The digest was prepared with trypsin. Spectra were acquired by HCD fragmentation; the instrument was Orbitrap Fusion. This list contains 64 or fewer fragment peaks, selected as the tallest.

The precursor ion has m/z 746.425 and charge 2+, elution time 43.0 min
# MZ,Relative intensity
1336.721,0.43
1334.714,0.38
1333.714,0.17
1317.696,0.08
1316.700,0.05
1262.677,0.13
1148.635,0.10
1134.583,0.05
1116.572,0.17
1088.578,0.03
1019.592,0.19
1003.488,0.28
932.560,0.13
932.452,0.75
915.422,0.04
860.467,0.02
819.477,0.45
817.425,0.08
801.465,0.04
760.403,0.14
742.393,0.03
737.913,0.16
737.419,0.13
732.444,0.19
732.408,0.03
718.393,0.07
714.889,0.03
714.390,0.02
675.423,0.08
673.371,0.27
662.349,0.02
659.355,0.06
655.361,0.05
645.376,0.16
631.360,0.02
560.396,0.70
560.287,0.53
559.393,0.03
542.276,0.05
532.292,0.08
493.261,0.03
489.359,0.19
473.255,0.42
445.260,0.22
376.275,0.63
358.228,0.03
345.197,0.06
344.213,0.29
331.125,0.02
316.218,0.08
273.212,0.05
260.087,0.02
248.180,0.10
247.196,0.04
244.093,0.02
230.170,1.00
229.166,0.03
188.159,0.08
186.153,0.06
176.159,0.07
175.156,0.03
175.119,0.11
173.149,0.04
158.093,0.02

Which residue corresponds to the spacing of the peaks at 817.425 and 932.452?
With a residue mass of 115.027, aspartate (D) matches the gap of 115.027.

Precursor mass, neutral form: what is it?
With 1.00728 as the proton mass, (m/z − 1.00728) × 2 = 1490.835 Da.

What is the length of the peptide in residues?
10 amino acid residues.

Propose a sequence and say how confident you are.
(+229.16)-NESISGDALK(+229.16)
Probability correct: 0.99

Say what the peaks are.
tag ion 230.170; int GDA 244.093; int SGD 260.087; a1 316.218; int SGDA 331.125; b1 344.213; y1 376.275; a2 445.260; b2 473.255; y2 489.359; a3 532.292; b3-18 542.276; b3 560.287; y3 560.396; a4 645.376; b4-18 655.361; b4 673.371; y4 675.423; a5 732.408; y5 732.444; prec-18^2 737.419; prec-17^2 737.913; b5-18 742.393; b5 760.403; y6-18 801.465; b6 817.425; y6 819.477; b7-17 915.422; b7 932.452; y7 932.560; b8 1003.488; y8 1019.592; a9 1088.578; b9 1116.572; y9 1148.635

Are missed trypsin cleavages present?
Missed cleavages: none.

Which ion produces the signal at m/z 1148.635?
Ion y9 is the peak at m/z 1148.635: the last 9 residues (ESISGDALK), charge 1+.

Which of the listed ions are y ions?
y1, y2, y3, y4, y5, y6, y7, y8 and y9.